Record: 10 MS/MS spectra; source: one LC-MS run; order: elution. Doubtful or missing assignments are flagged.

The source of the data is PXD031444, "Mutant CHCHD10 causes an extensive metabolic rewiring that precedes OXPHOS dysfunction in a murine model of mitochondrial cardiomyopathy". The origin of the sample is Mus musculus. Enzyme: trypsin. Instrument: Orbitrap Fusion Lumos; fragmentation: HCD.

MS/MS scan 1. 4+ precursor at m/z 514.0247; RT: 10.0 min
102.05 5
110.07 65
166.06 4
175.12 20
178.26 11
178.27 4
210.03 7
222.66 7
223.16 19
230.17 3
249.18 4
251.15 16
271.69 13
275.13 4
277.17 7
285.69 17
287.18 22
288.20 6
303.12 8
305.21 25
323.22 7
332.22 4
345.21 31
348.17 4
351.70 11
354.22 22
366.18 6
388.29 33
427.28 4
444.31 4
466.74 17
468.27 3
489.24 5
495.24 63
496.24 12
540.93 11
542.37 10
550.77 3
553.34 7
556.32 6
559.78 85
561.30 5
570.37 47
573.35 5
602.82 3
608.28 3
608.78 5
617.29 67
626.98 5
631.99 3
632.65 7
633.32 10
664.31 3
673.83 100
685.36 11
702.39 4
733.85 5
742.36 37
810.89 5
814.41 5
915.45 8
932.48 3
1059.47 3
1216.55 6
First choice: K(tmtpro)HHLDGETEEERIR [confident, 98%]
Peak identities: 673.83: y11^2+; 559.78: y9^2+; 617.29: y10^2+; 110.07: imm. H; 495.24: y12^3+; 570.37: b2; 742.36: y12^2+; 345.21: b3-18^2+; 305.21: tag ion; 287.18: y4^2+; 354.22: b3^2+; 175.12: y1; 223.16: HL-28 internal; 285.69: b2^2+; 466.74: y7^2+; 251.15: HL internal; 351.70: y5^2+; 685.36: y5-17; 540.93: y13^3+; 542.37: a2; 915.45: y7-17; 553.34: b2-17; 277.17: b2-17^2+; 222.66: y3^2+; 556.32: y4-17; 288.20: y2; 366.18: HLD internal; 1216.55: y10-17; 733.85: y12-17^2+; 810.89: y13^2+; 102.05: imm. E; 814.41: y6-17; 561.30: b7^2+; 573.35: y4; 608.78: y10-17^2+; 275.13: HH internal; 427.28: y3-17; 702.39: y5; 444.31: y3; 468.27: b5^2+; 608.28: y10-18^2+; 550.77: y9-18^2+; 932.48: y7; 602.82: b8-18^2+

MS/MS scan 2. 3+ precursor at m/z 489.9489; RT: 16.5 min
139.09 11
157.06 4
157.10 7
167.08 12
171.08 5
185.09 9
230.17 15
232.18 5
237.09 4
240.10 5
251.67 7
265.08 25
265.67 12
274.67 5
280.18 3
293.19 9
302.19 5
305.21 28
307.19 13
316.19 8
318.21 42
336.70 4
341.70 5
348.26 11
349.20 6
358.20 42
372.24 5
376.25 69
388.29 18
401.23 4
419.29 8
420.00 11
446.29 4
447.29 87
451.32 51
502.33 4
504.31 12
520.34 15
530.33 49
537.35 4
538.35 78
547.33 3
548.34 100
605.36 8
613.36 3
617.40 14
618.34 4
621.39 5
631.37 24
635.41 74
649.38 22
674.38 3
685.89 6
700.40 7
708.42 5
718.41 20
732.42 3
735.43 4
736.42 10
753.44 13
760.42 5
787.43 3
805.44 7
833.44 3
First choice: (tmtpro)-AATTSN(-nh3)PSK(tmtpro) [fairly confident, 90%]
Peak identities: 548.34: b3; 447.29: b2; 538.35: y2; 635.41: y3; 376.25: b1; 451.32: y1; 530.33: b3-18; 318.21: y3^2+; 358.20: y4-17^2+; 305.21: tag ion; 631.37: b4-18; 649.38: b4; 718.41: b5-18; 520.34: a3; 617.40: y3-18; 167.08: PS-18 internal; 348.26: a1; 736.42: b5; 185.09: PS internal; 419.29: a2; 157.10: PS-28 internal; 805.44: a6; 708.42: a5; 621.39: a4; 401.23: y5-18^2+; 732.42: y4; 833.44: b6

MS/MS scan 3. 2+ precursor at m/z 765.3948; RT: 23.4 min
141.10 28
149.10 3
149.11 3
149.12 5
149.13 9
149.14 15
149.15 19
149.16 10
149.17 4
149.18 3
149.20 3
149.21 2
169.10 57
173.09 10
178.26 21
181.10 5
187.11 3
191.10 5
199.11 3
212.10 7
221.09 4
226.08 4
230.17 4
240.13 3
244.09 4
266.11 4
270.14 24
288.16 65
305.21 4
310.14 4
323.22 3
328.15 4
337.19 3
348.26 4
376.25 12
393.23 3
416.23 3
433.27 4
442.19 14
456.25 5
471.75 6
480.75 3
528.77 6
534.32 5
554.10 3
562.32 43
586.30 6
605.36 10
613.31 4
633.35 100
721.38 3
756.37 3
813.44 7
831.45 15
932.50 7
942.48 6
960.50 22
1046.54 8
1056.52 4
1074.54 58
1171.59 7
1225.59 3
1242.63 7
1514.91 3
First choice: (tmtpro)-AGEAPTENPAPAT [confident, 99%]
Termini: one end was not made by the enzyme
Peak identities: 633.35: b4; 288.16: y3; 1074.54: b8; 169.10: AP internal; 562.32: b3; 141.10: AP-28 internal; 270.14: y3-18; 960.50: b7; 831.45: b6; 442.19: PTEN internal; 376.25: b1; 173.09: y2-18; 605.36: a4; 1046.54: a8; 1242.63: b10; 932.50: a7; 212.10: NP internal; 813.44: b6-18; 1171.59: b9; 942.48: b7-18; 534.32: a3; 456.25: y5; 181.10: PT-18 internal; 191.10: y2; 310.14: PTE-18 internal; 433.27: b2; 1056.52: b8-18; 328.15: PTE internal; 226.08: EN-18 internal; 348.26: a1; 305.21: tag ion; 244.09: EN internal; 240.13: APA internal; 1225.59: b10-17; 199.11: PT internal; 337.19: PAPA internal

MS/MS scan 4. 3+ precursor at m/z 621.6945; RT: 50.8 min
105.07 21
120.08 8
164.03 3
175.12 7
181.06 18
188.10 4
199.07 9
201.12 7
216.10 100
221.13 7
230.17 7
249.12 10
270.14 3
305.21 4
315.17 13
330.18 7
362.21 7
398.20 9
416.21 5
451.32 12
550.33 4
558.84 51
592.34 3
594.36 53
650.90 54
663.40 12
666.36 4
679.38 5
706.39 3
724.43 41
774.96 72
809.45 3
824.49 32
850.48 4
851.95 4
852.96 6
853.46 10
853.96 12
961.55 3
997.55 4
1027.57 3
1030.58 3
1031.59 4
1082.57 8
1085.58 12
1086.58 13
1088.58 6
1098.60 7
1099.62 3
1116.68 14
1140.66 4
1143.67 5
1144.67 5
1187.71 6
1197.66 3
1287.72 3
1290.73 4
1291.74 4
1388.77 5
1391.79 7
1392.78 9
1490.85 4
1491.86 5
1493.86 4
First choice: SQVTFLAPVTRPDK(tmtpro) [confident, 99%]
Peak identities: 216.10: b2; 774.96: y11^2+; 650.90: y9^2+; 594.36: y8^2+; 558.84: y7^2+; 724.43: y10^2+; 824.49: y12^2+; 1116.68: y7; 315.17: b3; 663.40: y3; 451.32: y1; 249.12: TF internal; 199.07: b2-17; 398.20: b4-18; 120.08: imm. F; 201.12: VT internal; 362.21: TFL internal; 221.13: TF-28 internal; 1187.71: y8; 416.21: b4; 666.36: PVTRPD internal; 305.21: tag ion; 188.10: a2; 550.33: y7-17^2+

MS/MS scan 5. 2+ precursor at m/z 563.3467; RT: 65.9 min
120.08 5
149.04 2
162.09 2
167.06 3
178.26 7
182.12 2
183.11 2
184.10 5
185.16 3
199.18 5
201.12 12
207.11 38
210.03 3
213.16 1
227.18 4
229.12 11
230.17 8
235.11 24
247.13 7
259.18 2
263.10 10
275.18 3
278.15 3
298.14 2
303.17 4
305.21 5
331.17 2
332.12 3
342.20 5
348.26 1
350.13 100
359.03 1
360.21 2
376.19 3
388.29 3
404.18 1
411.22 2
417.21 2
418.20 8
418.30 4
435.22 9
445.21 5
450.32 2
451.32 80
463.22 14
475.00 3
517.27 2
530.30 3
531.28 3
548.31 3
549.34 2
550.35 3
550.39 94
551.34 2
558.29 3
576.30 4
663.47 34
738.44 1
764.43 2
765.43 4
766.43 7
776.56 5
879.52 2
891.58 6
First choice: SFDLLVK(tmtpro) [fairly confident, 95%]
Peak identities: 350.13: b3; 550.39: y2; 451.32: y1; 207.11: a2; 663.47: y3; 235.11: b2; 463.22: b4; 201.12: DL-28 internal; 229.12: DL internal; 263.10: FD internal; 435.22: a4; 891.58: y5; 342.20: DLL internal; 120.08: imm. F; 776.56: y4; 445.21: b4-18; 305.21: tag ion; 199.18: LL-28 internal; 227.18: LL internal; 576.30: b5; 376.19: FDL internal; 332.12: b3-18; 548.31: a5; 185.16: LV-28 internal; 558.29: b5-18; 213.16: LV internal

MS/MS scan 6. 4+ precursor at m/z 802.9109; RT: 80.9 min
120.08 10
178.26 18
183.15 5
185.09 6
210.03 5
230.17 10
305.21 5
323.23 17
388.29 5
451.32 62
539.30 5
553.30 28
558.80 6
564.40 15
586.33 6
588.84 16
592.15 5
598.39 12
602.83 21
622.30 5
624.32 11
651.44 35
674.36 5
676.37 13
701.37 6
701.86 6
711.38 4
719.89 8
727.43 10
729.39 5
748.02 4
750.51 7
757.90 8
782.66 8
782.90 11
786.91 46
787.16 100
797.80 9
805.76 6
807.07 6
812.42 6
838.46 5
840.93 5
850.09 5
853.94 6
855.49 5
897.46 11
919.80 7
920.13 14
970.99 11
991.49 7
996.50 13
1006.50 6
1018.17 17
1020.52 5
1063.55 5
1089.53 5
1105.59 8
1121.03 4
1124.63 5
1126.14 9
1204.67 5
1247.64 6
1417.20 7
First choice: (tmtpro)-RIEGGSSNVFSM(ox)FEQTQIQEFK(tmtpro) with a sodium ion in place of a proton (+21.982 Da); the site is not settled [tentative, 40%]
Peak identities: 787.16: precursor-64^4+ 13C; 451.32: y1; 786.91: precursor-64^4+; 553.30: b8^2+; 602.83: b9^2+; 676.37: b10^2+; 598.39: y2; 120.08: imm. F; 727.43: y3; 1105.59: b8; 719.89: b11^2+; 812.42: y10^2+; 838.46: y4-17; 305.21: tag ion; 855.49: y4; 1204.67: b9; 1121.03: b17^2+; 711.38: b11-17^2+

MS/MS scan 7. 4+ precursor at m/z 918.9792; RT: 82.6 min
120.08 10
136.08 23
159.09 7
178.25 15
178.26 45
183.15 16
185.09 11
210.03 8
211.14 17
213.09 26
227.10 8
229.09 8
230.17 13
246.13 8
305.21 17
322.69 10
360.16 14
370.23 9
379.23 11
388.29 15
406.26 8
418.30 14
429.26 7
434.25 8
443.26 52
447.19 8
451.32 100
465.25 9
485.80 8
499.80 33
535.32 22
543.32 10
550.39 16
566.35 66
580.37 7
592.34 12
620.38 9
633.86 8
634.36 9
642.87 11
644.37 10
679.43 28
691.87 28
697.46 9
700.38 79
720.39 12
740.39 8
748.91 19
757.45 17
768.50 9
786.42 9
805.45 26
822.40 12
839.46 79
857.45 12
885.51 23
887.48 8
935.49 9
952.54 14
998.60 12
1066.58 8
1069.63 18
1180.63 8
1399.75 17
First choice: (tmtpro)-THTLQLANTDPLYPDFSTTANNIC(cam)IDK(tmtpro) picked at isotope +1 [confident, 98%]
Peak identities: 451.32: y1; 839.46: y4; 700.38: b10^2+; 566.35: y2; 443.26: b5^2+; 499.80: b6^2+; 691.87: b10-17^2+; 679.43: y3; 213.09: DP internal; 805.45: b12^2+; 136.08: imm. Y; 885.51: b5; 535.32: b7^2+; 748.91: b11^2+; 1069.63: b7; 1399.75: b10; 211.14: PL internal; 757.45: b4; 305.21: tag ion; 183.15: PL-28 internal; 360.16: PDF internal; 952.54: y5; 998.60: b6; 592.34: b8^2+; 379.23: b4^2+; 642.87: b9^2+; 185.09: DP-28 internal; 543.32: b2; 644.37: b3; 120.08: imm. F; 322.69: b3^2+; 634.36: b9-18^2+ 13C; 370.23: b4-18^2+; 1066.58: y6; 229.09: NN internal; 633.86: b9-18^2+; 406.26: b1; 1180.63: y7; 434.25: b5-18^2+; 740.39: b11-17^2+; 447.19: PDFS internal

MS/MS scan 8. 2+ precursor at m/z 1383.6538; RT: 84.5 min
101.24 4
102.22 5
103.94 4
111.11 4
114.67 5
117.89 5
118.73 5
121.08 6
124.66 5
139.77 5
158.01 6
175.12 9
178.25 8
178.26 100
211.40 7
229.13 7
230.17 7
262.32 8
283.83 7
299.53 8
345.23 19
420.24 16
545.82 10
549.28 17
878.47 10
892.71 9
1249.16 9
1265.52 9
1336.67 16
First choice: (tmtpro)-DEFTNTC(cam)AADSEIELAYADVAR picked at isotope +1 [fairly confident, 90%]
Peak identities: 345.23: y3; 549.28: b2; 1336.67: y12; 420.24: b1; 878.47: y8; 175.12: y1; 229.13: y2-17

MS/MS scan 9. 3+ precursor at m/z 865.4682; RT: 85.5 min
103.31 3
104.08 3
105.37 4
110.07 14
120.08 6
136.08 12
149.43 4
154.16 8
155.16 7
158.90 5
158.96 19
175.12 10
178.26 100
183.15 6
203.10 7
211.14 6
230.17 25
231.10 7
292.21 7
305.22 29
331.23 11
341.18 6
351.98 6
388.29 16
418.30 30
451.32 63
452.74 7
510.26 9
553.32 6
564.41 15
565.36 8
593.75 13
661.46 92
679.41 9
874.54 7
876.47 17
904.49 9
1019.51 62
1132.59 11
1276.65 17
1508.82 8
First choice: (tmtpro)-IFNN(-nh3)GADLSGITEENAPLK(tmtpro) [leaning, 70%]
Peak identities: 661.46: y3; 451.32: y1; 1019.51: b7; 418.30: b1; 305.22: tag ion; 1276.65: b10; 564.41: y2; 1132.59: b8; 331.23: y3^2+; 679.41: b3; 904.49: b6; 565.36: b2; 231.10: TE internal; 203.10: TE-28 internal; 120.08: imm. F; 211.14: PL internal; 183.15: PL-28 internal

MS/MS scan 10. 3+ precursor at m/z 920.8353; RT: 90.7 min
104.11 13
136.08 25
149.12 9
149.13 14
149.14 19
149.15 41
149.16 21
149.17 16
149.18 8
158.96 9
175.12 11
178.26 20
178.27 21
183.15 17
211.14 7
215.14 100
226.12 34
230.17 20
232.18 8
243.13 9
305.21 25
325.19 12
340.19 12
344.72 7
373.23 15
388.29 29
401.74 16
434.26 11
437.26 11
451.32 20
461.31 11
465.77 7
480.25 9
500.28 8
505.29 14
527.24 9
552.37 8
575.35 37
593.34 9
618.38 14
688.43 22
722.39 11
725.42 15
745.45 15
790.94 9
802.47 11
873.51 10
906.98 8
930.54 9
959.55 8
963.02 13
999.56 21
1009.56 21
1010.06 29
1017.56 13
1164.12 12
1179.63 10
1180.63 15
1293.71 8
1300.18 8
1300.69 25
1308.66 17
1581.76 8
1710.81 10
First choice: (tmtpro)-EAIK(tmtpro)GAGTDEAC(cam)LIEIFASR picked at isotope +1 [fairly confident, 90%]
Peak identities: 305.21: tag ion; 1308.66: y11; 1180.63: y10 13C; 618.38: b3; 505.29: b2; 963.02: b13^2+; 434.26: b1; 722.39: y6; 175.12: y1; 1179.63: y10; 593.34: y5; 790.94: b10^2+; 480.25: y4; 930.54: y8-18; 1581.76: y14; 465.77: y8-18^2+